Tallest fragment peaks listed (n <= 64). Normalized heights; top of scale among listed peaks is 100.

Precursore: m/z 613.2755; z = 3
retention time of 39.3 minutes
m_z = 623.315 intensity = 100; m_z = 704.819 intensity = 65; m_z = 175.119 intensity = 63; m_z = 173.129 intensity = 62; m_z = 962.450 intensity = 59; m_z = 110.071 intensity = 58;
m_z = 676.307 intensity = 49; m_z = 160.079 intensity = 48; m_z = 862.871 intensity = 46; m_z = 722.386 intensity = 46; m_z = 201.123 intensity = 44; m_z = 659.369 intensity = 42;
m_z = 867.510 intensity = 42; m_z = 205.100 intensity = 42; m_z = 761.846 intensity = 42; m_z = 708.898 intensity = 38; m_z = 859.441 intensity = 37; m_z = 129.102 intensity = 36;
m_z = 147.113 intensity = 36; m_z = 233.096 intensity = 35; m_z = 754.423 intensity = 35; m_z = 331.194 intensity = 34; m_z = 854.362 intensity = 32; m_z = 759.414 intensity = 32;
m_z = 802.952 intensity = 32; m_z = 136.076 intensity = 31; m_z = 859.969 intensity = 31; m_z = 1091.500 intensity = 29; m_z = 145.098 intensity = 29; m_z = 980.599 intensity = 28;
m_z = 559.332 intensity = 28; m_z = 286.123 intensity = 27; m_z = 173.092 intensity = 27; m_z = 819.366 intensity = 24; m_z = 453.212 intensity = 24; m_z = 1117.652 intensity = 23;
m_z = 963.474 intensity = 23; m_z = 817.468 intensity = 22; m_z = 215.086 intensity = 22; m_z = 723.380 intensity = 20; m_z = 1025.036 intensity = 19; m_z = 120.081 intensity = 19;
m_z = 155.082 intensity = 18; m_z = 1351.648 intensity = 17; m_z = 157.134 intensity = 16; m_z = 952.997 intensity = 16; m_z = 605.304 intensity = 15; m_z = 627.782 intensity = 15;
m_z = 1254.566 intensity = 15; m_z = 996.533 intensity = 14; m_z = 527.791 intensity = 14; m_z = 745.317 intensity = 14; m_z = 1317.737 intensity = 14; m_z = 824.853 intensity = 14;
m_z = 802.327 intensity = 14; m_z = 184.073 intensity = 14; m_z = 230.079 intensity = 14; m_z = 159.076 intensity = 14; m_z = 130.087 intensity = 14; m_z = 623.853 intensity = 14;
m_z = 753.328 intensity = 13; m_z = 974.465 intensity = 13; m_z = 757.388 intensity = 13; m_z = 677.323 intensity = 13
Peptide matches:
  ISDNGPYECHVGIYDR (confidence 99%)
Mods: none
Intensity explained: 47%
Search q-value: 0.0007
Measured neutral mass: 1836.805 Da
Peak identities:
m_z = 623.315 intensity = 100 annotation = y5; m_z = 704.819 intensity = 65 annotation = y12++; m_z = 175.119 intensity = 63 annotation = y1; m_z = 173.129 intensity = 62 annotation = a2; m_z = 962.450 intensity = 59 annotation = y8; m_z = 110.071 intensity = 58 annotation = imm H;
m_z = 676.307 intensity = 49 annotation = y11++; m_z = 160.079 intensity = 48 annotation = ?; m_z = 862.871 intensity = 46 annotation = y15++; m_z = 722.386 intensity = 46 annotation = y6; m_z = 201.123 intensity = 44 annotation = b2; m_z = 659.369 intensity = 42 annotation = ?;
m_z = 867.510 intensity = 42 annotation = ?; m_z = 205.100 intensity = 42 annotation = ?; m_z = 761.846 intensity = 42 annotation = y13++; m_z = 708.898 intensity = 38 annotation = ?; m_z = 859.441 intensity = 37 annotation = y7; m_z = 129.102 intensity = 36 annotation = ?;
m_z = 147.113 intensity = 36 annotation = ?; m_z = 233.096 intensity = 35 annotation = ?; m_z = 754.423 intensity = 35 annotation = ?; m_z = 331.194 intensity = 34 annotation = ?; m_z = 854.362 intensity = 32 annotation = y15-NH3++; m_z = 759.414 intensity = 32 annotation = ?;
m_z = 802.952 intensity = 32 annotation = ?; m_z = 136.076 intensity = 31 annotation = imm Y; m_z = 859.969 intensity = 31 annotation = ?; m_z = 1091.500 intensity = 29 annotation = y9; m_z = 145.098 intensity = 29 annotation = ?; m_z = 980.599 intensity = 28 annotation = ?;
m_z = 559.332 intensity = 28 annotation = ?; m_z = 286.123 intensity = 27 annotation = ?; m_z = 173.092 intensity = 27 annotation = ?; m_z = 819.366 intensity = 24 annotation = y14++; m_z = 453.212 intensity = 24 annotation = y3; m_z = 1117.652 intensity = 23 annotation = ?;
m_z = 963.474 intensity = 23 annotation = ?; m_z = 817.468 intensity = 22 annotation = ?; m_z = 215.086 intensity = 22 annotation = ?; m_z = 723.380 intensity = 20 annotation = ?; m_z = 1025.036 intensity = 19 annotation = ?; m_z = 120.081 intensity = 19 annotation = ?;
m_z = 155.082 intensity = 18 annotation = GP internal; m_z = 1351.648 intensity = 17 annotation = ?; m_z = 157.134 intensity = 16 annotation = ?; m_z = 952.997 intensity = 16 annotation = ?; m_z = 605.304 intensity = 15 annotation = y5-H2O; m_z = 627.782 intensity = 15 annotation = y10++;
m_z = 1254.566 intensity = 15 annotation = y10; m_z = 996.533 intensity = 14 annotation = ?; m_z = 527.791 intensity = 14 annotation = ?; m_z = 745.317 intensity = 14 annotation = ?; m_z = 1317.737 intensity = 14 annotation = ?; m_z = 824.853 intensity = 14 annotation = ?;
m_z = 802.327 intensity = 14 annotation = ?; m_z = 184.073 intensity = 14 annotation = ?; m_z = 230.079 intensity = 14 annotation = DN internal; m_z = 159.076 intensity = 14 annotation = ?; m_z = 130.087 intensity = 14 annotation = ?; m_z = 623.853 intensity = 14 annotation = ?;
m_z = 753.328 intensity = 13 annotation = y13-NH3++; m_z = 974.465 intensity = 13 annotation = ?; m_z = 757.388 intensity = 13 annotation = ?; m_z = 677.323 intensity = 13 annotation = ?

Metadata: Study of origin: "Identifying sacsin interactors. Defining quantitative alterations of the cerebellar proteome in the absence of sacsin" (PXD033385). Species listed for the study: Homo sapiens and Mus musculus. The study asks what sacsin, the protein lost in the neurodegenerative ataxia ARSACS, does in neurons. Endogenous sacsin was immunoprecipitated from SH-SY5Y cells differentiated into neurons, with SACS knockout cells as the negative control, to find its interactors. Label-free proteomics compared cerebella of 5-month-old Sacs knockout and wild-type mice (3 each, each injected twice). Sample details: strain: C57BL/6; material: cerebellum; genotype: wild type; extract: whole tissue lysate (8 M urea); method: Orbitrap Exploris 480. Digestion enzyme: trypsin. Fragmented by HCD.